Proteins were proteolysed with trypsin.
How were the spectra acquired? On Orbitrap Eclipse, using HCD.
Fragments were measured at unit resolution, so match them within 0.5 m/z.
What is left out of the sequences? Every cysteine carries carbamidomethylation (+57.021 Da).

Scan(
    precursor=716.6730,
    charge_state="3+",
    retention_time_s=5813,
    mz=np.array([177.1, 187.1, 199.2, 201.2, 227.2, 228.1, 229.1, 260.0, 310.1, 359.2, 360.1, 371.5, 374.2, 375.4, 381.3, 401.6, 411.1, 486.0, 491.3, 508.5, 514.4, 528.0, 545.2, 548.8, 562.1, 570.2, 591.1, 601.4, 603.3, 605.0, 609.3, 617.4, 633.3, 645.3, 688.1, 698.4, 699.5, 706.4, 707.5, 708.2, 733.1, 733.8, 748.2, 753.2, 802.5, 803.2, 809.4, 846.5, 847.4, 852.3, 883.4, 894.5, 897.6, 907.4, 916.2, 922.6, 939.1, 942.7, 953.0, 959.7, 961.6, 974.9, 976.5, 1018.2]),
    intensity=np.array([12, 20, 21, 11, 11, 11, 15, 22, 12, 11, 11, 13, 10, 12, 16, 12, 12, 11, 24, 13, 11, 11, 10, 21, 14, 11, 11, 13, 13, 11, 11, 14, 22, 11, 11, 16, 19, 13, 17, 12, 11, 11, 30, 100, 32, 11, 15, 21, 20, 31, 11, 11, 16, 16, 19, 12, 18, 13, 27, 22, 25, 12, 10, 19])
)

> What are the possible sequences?
1) GFGFVTYATVEEVDAAMNAR | 90%
2) KTEMDKSPFNSPSPQDSPR | 5%
Different peptides fit this precursor.

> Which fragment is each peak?
a2 at 177.1, b2-H2O at 187.1, y2-NH3 at 229.1, y4 at 491.3, y5 at 562.1, b6 at 609.3, y6 at 633.3, y7 at 748.2, y9 at 976.5

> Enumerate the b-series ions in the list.
b6.